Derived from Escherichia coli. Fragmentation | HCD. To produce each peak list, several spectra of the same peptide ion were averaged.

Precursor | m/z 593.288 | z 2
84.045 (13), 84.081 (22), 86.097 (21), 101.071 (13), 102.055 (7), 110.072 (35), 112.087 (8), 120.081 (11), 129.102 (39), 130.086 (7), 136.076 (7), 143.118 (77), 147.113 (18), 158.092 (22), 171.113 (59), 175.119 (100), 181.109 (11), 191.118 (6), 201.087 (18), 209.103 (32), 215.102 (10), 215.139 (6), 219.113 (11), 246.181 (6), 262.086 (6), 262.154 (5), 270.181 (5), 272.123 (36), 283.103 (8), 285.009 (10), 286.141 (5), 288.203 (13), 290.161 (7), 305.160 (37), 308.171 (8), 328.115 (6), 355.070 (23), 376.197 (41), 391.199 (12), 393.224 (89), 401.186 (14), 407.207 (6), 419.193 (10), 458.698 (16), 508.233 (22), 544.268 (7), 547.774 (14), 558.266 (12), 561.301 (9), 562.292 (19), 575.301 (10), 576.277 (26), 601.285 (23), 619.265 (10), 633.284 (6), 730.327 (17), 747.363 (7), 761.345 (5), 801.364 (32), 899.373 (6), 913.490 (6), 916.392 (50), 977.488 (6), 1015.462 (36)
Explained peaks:
m/z 175.12: y1
m/z 143.12: a2
m/z 171.11: b2
m/z 916.39: y8
m/z 1015.46: y9
m/z 110.07: imm. H
m/z 801.36: y7
m/z 601.29: y5
m/z 158.09: y1-NH3
m/z 508.23: y9(2+)
m/z 201.09: int. AE
m/z 730.33: y6
m/z 458.70: y8(2+)
m/z 401.19: y7(2+)
m/z 84.05: imm. E-H2O
m/z 215.10: int. VD
m/z 112.09: imm. R-NH3
m/z 102.06: imm. E
m/z 544.27: y4
m/z 407.21: y3
m/z 899.37: y8-NH3
m/z 286.14: int. VDA
m/z 270.18: b3
Peptide call: AVVDAEGHMTR, 0.99
Bonds covered: 8 of 10 | Stretches of unproven order: A1-V2, M9-T10